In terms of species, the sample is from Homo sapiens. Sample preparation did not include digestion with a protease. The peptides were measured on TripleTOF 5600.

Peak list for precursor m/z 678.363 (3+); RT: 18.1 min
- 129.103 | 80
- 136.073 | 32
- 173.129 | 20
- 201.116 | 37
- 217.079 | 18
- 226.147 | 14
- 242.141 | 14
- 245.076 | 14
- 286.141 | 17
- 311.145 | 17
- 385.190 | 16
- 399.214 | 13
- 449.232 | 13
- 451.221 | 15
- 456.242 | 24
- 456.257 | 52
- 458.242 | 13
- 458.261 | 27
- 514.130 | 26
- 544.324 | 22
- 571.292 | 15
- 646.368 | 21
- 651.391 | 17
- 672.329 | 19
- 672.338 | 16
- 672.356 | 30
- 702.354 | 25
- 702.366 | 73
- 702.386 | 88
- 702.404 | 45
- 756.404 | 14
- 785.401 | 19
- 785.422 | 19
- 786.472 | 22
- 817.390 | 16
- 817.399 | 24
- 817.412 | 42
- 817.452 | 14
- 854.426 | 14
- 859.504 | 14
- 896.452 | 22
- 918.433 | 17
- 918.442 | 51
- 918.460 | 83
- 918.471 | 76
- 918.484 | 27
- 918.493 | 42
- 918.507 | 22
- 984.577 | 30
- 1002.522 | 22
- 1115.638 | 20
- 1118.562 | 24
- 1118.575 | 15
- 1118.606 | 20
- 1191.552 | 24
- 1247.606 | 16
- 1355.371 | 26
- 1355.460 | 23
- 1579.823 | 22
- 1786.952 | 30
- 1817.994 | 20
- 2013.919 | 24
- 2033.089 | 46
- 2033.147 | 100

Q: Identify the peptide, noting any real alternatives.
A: SKEIKTVESITDIRADID
ID confidence: near certain, 98%

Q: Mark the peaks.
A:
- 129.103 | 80 ?
- 136.073 | 32 ?
- 173.129 | 20 ?
- 201.116 | 37 ?
- 217.079 | 18 ?
- 226.147 | 14 ?
- 242.141 | 14 ?
- 245.076 | 14 ?
- 286.141 | 17 y5-H2O++
- 311.145 | 17 ?
- 385.190 | 16 ?
- 399.214 | 13 ?
- 449.232 | 13 ?
- 451.221 | 15 y8-NH3++
- 456.242 | 24 ?
- 456.257 | 52 int. DIRA
- 458.242 | 13 ?
- 458.261 | 27 b4+
- 514.130 | 26 ?
- 544.324 | 22 ?
- 571.292 | 15 y5-H2O+
- 646.368 | 21 ?
- 651.391 | 17 ?
- 672.329 | 19 ?
- 672.338 | 16 ?
- 672.356 | 30 precursor-H2O+++
- 702.354 | 25 ?
- 702.366 | 73 ?
- 702.386 | 88 y6+
- 702.404 | 45 ?
- 756.404 | 14 ?
- 785.401 | 19 ?
- 785.422 | 19 ?
- 786.472 | 22 b7+
- 817.390 | 16 ?
- 817.399 | 24 y7+
- 817.412 | 42 ?
- 817.452 | 14 ?
- 854.426 | 14 ?
- 859.504 | 14 ?
- 896.452 | 22 ?
- 918.433 | 17 ?
- 918.442 | 51 ?
- 918.460 | 83 y8+
- 918.471 | 76 ?
- 918.484 | 27 ?
- 918.493 | 42 ?
- 918.507 | 22 ?
- 984.577 | 30 ?
- 1002.522 | 22 b9+
- 1115.638 | 20 b10+
- 1118.562 | 24 ?
- 1118.575 | 15 y10+
- 1118.606 | 20 ?
- 1191.552 | 24 ?
- 1247.606 | 16 y11+
- 1355.371 | 26 ?
- 1355.460 | 23 ?
- 1579.823 | 22 ?
- 1786.952 | 30 b16+
- 1817.994 | 20 y16+
- 2013.919 | 24 ?
- 2033.089 | 46 precursor+
- 2033.147 | 100 ?

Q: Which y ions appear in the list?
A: y6, y7, y8, y10, y11 and y16.

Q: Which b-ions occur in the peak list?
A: b4, b7, b9, b10 and b16.

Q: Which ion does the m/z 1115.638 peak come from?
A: Identity of m/z 1115.638: b10+ - the first 10 residues (SKEIKTVESI), charge 1+.

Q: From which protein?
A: Lysosome-associated membrane glycoprotein 1 (LAMP1, P11279), residues 133 to 150.